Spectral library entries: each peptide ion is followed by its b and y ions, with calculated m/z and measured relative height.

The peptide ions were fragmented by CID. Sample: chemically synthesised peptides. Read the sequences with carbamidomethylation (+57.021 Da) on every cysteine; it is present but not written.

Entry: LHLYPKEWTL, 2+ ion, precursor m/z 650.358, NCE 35
	233.1496:4 <y2+>
	251.1503:52 <b2+>
	364.2343:56 <b3+>
	387.2133:1 <y6++>
	419.2289:5 <y3+>
	441.2476:2 <b7++>
	525.2869:5 <y8++>
	527.2977:51 <b4+>
	534.2873:10 <b8++>
	548.2715:7 <y4+>
	584.8111:100 <b9++>
	593.8164:89 <y9++>
	624.3504:27 <b5+>
	676.3665:4 <y5+>
	752.4454:4 <b6+>
	773.4192:67 <y6+>
	881.4880:8 <b7+>
	936.4825:65 <y7+>
	1049.5667:94 <y8+>
	1067.5673:15 <b8+>
	1168.6150:3 <b9+>
	1186.6255:1 <y9+>

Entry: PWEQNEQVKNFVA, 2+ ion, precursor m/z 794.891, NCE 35
	284.1393:12 <b2+>
	336.1918:1 <y3+>
	339.2027:1 <y6++>
	403.2320:1 <y7++>
	413.1819:15 <b3+>
	450.2347:1 <y4+>
	541.2405:17 <b4+>
	570.2776:4 <b9++>
	578.3297:42 <y5+>
	627.2991:16 <b10++>
	653.3253:2 <y11++>
	655.2834:13 <b5+>
	677.3981:15 <y6+>
	700.8333:48 <b11++>
	746.3650:11 <y12++>
	750.3675:75 <b12++>
	784.3260:13 <b6+>
	805.4567:4 <y7+>
	912.3846:27 <b7+>
	934.4993:7 <y8+>
	1011.4531:100 <b8+>
	1048.5422:8 <y9+>
	1139.5480:20 <b9+>
	1176.6007:8 <y10+>
	1253.5909:5 <b10+>
	1305.6433:16 <y11+>
	1400.6593:4 <b11+>
	1491.7227:1 <y12+>
	1499.7278:1 <b12+>

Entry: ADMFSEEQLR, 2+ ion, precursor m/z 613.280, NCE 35
	175.1190:2 <y1+>
	187.0713:1 <b2+>
	288.2030:10 <y2+>
	318.1118:16 <b3+>
	381.1931:1 <y6++>
	416.2616:14 <y3+>
	454.7273:4 <y7++>
	465.1802:20 <b4+>
	520.2475:48 <y8++>
	545.3042:26 <y4+>
	552.2123:10 <b5+>
	577.7610:3 <y9++>
	674.3468:27 <y5+>
	681.2549:10 <b6+>
	761.3788:100 <y6+>
	810.2974:7 <b7+>
	908.4472:43 <y7+>
	938.3560:9 <b8+>
	1039.4877:5 <y8+>
	1051.4401:14 <b9+>
	1154.5146:1 <y9+>